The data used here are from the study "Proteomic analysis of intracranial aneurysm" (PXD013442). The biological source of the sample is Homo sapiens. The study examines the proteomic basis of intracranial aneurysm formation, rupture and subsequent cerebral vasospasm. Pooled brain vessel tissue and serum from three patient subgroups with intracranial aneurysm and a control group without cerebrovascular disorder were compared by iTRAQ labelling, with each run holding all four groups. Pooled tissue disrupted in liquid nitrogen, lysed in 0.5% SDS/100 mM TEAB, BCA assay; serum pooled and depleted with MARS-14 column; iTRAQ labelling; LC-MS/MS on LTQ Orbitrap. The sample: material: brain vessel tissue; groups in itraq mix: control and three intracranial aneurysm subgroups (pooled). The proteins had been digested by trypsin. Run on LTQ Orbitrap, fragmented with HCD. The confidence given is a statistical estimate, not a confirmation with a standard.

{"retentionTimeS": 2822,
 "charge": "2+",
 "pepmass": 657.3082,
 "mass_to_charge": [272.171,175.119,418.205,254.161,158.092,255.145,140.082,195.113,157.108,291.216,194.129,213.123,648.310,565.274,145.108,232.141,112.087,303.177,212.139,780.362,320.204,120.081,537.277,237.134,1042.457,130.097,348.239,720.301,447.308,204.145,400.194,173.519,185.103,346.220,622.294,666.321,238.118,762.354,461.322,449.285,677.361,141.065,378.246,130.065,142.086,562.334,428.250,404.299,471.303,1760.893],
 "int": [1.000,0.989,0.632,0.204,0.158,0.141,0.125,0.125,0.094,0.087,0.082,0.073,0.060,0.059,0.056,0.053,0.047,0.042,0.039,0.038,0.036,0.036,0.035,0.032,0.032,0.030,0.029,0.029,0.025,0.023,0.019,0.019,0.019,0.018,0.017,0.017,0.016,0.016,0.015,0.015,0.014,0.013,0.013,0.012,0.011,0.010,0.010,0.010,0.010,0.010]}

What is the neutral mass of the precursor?
That works out to 1312.602 Da: (m/z − 1.00728) × 2.

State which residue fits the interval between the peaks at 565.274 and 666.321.
Delta = 101.047; match: threonine (T) (residue mass 101.048).

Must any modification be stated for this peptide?
Yes, it has an iTRAQ 4-plex tag on the N-terminus.

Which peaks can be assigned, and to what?
  272.17 y2
  175.12 y1
  418.21 b3
  254.16 y2-H2O
  158.09 y1-NH3
  255.15 y2-NH3
  157.11 y1-H2O
  648.31 y5
  565.27 b4
  145.11 tag ion
  232.14 b1
  112.09 imm(R-NH3)
  303.18 b2
  780.36 b6
  120.08 imm(F)
  537.28 a4
  1042.46 b8
  204.15 a1
  400.19 b3-H2O
  666.32 b5
  762.35 b6-H2O

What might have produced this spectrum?
(itraq4)-SADFTNFDPR - high

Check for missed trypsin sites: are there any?
Zero.

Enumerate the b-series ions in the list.
b1, b2, b3, b4, b5, b6 and b8.

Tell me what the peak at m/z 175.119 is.
The peak at m/z 175.119 is assigned to y1, which represents the last residue (R), charge 1+.